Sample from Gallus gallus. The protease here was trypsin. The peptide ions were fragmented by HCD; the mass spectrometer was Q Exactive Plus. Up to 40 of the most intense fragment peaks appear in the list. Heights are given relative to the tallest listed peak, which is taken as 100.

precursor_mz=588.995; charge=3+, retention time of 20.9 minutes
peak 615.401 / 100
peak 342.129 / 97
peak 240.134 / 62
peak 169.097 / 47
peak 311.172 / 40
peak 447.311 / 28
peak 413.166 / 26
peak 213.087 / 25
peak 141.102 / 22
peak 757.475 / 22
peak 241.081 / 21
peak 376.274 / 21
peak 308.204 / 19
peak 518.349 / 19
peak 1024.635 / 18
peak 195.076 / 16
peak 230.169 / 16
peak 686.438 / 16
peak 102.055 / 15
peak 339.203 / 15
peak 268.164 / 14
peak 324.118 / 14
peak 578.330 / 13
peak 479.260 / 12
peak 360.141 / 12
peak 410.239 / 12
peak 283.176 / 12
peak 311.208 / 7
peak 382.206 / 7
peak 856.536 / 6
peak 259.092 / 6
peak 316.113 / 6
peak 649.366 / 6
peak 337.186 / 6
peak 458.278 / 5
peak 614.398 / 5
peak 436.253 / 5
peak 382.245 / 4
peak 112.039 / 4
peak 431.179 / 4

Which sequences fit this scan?
(+42.01)-SETAPAAAPAVAAPAAK(+229.16) - almost certain

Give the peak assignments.
376.274 -> y1; 447.311 -> y2; 518.349 -> y3; 615.401 -> y4; 308.204 -> y4(2+); 686.438 -> y5; 757.475 -> y6; 856.536 -> y7; 1024.635 -> y9; 259.092 -> b2; 360.141 -> b3; 431.179 -> b4; 241.081 -> b2-H2O; 342.129 -> b3-H2O; 413.166 -> b4-H2O; 102.055 -> a1; 141.102 -> internal AP-CO; 169.097 -> internal AP; 240.134 -> internal APA; 268.164 -> internal PAV; 311.172 -> internal APAA; 339.203 -> internal APAV; 410.239 -> internal PAVAA; 479.260 -> internal PAAAPA; 230.169 -> whole tag

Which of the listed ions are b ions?
b2, b3 and b4.